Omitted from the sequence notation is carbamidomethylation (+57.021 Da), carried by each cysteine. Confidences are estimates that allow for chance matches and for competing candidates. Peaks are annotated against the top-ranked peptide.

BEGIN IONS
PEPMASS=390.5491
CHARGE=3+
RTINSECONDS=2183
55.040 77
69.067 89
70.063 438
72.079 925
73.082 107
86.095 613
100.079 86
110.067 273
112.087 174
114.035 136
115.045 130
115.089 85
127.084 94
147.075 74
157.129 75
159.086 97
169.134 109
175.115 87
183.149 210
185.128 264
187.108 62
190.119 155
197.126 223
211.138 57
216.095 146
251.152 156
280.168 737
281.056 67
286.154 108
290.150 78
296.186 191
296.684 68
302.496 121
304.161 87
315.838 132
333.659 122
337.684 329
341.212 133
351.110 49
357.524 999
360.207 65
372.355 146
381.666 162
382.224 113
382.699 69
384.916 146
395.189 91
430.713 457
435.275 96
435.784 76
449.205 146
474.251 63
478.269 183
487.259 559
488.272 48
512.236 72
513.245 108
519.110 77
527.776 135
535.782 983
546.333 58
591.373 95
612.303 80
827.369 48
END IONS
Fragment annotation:
- 290.15: y(2)
- 280.17: y(4)^2
- 337.68: y(5)^2
- 395.19: y(6)^2
- 430.71: y(7)^2
- 487.26: y(8)^2
- 535.78: y(9)^2
- 357.52: y(9)^3
- 197.13: b(2)
- 478.27: b(5)-18
- 169.13: a(2)
- 185.13: internal IA
- 512.24: internal PIADD
- 70.06: imm. P
- 72.08: imm. V
- 86.10: imm. L/I
- 112.09: imm. R-17
- 73.08: imm. V 13C
Best hit: VPIADDIRDR
Probability: 0.99
PTMs: none | Chemical formula: C49H84N16O17 | Calculated monoisotopic mass: 1168.6200 Da | Precursor mass error: +4.6 ppm | Intensity explained: 60% | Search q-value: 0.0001 | Neutral mass: 1168.625 Da

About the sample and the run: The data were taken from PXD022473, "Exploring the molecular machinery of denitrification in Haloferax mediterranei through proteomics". This sample is of Haloferax mediterranei ATCC 33500 origin. The digesting enzyme was trypsin. How were the ions fragmented? By CID.